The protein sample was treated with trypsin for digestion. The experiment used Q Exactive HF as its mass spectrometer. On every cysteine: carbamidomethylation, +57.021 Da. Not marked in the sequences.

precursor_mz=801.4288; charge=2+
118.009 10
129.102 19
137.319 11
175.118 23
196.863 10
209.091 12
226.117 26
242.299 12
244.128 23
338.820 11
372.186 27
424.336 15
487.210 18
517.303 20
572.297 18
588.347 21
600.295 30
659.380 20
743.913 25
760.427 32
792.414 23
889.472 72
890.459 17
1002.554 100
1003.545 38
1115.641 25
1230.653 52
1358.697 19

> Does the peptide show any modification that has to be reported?
No modifications to list.

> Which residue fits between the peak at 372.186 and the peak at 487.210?
Taking the difference yields 115.024, in agreement with aspartate (D), residue mass 115.027.

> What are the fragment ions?
y1 175.118 | y4 517.303 | y5 588.347 | y6 659.380 | y7 760.427 | y8 889.472 | y9 1002.554 | y10 1115.641 | y11 1230.653 | y13++ 743.913 | b2 244.128 | b3 372.186 | b4 487.210 | b5 600.295 | b2-H2O 226.117 | p-H2O++ 792.414

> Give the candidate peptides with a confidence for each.
DKQDILETAAVKDR
Confidence: 99%

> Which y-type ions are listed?
y1, y4, y5, y6, y7, y8, y9, y10, y11 and y13.

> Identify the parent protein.
Lon protease (lon, A0ABM5LZH6), residues 177 to 190.

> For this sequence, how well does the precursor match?
The m/z should be 801.4283 in theory, so the error is +0.6 ppm.

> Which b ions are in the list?
b2, b3, b4 and b5.